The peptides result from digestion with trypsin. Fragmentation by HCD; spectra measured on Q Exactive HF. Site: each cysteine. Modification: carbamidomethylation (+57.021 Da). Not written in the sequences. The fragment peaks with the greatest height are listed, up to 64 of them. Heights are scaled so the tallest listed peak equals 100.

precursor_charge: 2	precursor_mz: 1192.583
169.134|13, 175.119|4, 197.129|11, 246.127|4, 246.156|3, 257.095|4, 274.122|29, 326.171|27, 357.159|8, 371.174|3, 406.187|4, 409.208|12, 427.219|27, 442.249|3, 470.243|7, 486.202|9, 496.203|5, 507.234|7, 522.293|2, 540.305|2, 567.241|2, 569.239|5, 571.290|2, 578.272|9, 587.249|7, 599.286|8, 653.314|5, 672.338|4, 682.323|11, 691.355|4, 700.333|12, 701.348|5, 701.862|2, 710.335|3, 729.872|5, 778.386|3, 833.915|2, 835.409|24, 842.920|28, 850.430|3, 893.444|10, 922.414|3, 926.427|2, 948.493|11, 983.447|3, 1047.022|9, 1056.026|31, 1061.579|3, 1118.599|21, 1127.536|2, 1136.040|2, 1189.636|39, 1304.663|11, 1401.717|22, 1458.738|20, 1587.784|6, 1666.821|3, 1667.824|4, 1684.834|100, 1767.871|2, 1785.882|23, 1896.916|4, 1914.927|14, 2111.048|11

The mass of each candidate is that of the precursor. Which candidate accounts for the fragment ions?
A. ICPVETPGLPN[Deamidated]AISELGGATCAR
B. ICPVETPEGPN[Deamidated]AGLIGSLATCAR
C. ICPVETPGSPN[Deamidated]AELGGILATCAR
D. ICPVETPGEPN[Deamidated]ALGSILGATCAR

Answer: B (ICPVETPEGPN[Deamidated]AGLIGSLATCAR).

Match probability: 0.99
Peak identities: 175.119 y1 | 246.156 y2 | 406.187 y3 | 507.234 y4 | 578.272 y5 | 691.355 y6 | 778.386 y7 | 835.409 y8 | 948.493 y9 | 1061.579 y10 | 1118.599 y11 | 1189.636 y12 | 1304.663 y13 | 1401.717 y14 | 1458.738 y15 | 729.872 y15(2+) | 1587.784 y16 | 1684.834 y17 | 842.920 y17(2+) | 1785.882 y18 | 893.444 y18(2+) | 1914.927 y19 | 2111.048 y21 | 1056.026 y21(2+) | 1136.040 y22(2+) | 274.122 b2 | 371.174 b3 | 470.243 b4 | 599.286 b5 | 700.333 b6 | 926.427 b8 | 983.447 b9 | 1666.821 y17-18 | 833.915 y17-18(2+) | 1767.871 y18-18 | 1896.916 y19-18 | 1047.022 y21-18(2+) | 1127.536 y22-17(2+) | 682.323 b6-18 | 246.127 a2 | 442.249 a4 | 571.290 a5 | 672.338 a6 | 169.134 int(PV-28) | 197.129 int(PV) | 326.171 int(PVE) | 357.159 int(CPV) | 427.219 int(PVET) | 486.202 int(CPVE) | 496.203 int(PEGPN[Deamidated]) | 567.241 int(PEGPN[Deamidated]A) | 653.314 int(PVETPE) | 1667.824 y17-18 M+1